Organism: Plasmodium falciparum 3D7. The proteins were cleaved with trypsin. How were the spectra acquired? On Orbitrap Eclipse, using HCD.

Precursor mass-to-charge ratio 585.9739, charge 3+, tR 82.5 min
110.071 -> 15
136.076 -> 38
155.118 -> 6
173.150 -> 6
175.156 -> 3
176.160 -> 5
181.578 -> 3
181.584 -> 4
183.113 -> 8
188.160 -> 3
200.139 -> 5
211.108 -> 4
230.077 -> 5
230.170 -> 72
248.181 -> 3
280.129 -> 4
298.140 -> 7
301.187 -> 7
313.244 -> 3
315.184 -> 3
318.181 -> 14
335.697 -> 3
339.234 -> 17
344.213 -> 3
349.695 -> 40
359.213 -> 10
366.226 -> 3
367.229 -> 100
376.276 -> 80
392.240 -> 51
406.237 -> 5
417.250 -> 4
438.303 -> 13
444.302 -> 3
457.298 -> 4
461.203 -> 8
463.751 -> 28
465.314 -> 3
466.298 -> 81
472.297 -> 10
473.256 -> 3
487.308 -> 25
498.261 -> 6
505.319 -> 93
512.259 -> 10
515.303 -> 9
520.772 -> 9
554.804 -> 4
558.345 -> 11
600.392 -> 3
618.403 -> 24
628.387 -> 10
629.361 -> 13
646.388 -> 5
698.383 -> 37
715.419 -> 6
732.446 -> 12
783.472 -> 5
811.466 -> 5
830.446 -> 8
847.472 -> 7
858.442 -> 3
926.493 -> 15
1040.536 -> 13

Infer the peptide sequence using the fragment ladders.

Converting the precursor at m/z 585.9739 (3+) to neutral mass gives 1754.900 Da.

y ladder as read from the C-terminus, with water plus a proton (19.018) as the base:
y1 376.276: +357.258 = K(+229.16)
y2 505.319: +129.043 = E
y3 618.403: +113.084 = L/I
y4 732.446: +114.043 = N
y5 847.472: +115.026 = D
Gap from the last y ion to MH+: 908.44 = a gap, not read here

b ladder (N-terminus first), start = proton (1.007):
b1 367.229: +366.222 = H with the terminal +229.16
b2 466.298: +99.069 = V
b3 629.361: +163.063 = Y

Given the precursor mass, the b ion at 629.361 and the y ion at 847.472 break bonds that are 280.08 apart: a gap, not read here

Together the steps give (+229.16)-HVY{280.08}DNLEK(+229.16), with each open stretch written as its mass. L = Leu or Ile.

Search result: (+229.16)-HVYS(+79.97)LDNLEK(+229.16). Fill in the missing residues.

280.08 Da is S(+79.97)L, whose residues add up to 280.082.
Whole peptide: calculated 1754.901 Da, measured 1754.900.

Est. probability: 0.99
Marked peaks:
mz,ion
376.276,y1
505.319,y2
618.403,y3
732.446,y4
847.472,y5
367.229,b1
466.298,b2
629.361,b3
315.184,b3 2+
487.308,y2-H2O
600.392,y3-H2O
715.419,y4-NH3
830.446,y5-NH3
698.383,b4-H3PO4
349.695,b4-H3PO4 2+
811.466,b5-H3PO4
406.237,b5-H3PO4 2+
926.493,b6-H3PO4
463.751,b6-H3PO4 2+
1040.536,b7-H3PO4
520.772,b7-H3PO4 2+
339.234,a1
438.303,a2
230.077,internal DN
110.071,immonium H
136.076,immonium Y
230.170,intact tag